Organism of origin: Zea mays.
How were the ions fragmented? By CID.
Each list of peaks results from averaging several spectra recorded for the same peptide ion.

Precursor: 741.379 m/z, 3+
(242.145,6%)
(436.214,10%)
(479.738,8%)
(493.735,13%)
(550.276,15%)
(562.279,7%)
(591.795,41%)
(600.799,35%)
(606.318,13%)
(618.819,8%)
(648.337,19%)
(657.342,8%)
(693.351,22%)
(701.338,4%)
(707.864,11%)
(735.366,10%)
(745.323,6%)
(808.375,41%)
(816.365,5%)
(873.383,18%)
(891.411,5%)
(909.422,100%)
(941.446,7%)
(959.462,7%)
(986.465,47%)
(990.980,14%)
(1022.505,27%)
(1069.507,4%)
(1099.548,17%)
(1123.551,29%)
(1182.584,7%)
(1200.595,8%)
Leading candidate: IQTDKDN[Deamidated]GIITITDSGIGMTK (confidence 99%)
Modifications: deamidation on N7
Chemical formula: C93H160N24O36S
Calculated monoisotopic mass: 2221.1148 Da
Order not shown by the fragments: I1-Q2, T3-D6, G16-I17, G18-K21
Assignments: 242.145 b2 | 436.214 y4 | 493.735 b9++ | 550.276 b10++ | 562.279 y11++ | 591.795 b11-H2O++ | 600.799 b11++ | 606.318 y6 | 618.819 y12++ | 648.337 b12-H2O++ | 657.342 b12++ | 693.351 y7 | 701.338 b6 | 707.864 b13++ | 735.366 precursor-H2O+++ | 808.375 y8 | 816.365 b7 | 873.383 b8 | 891.411 y9-H2O | 909.422 y9 | 986.465 b9 | 990.980 y19++ | 1022.505 y10 | 1099.548 b10 | 1123.551 y11 | 1182.584 b11-H2O | 1200.595 b11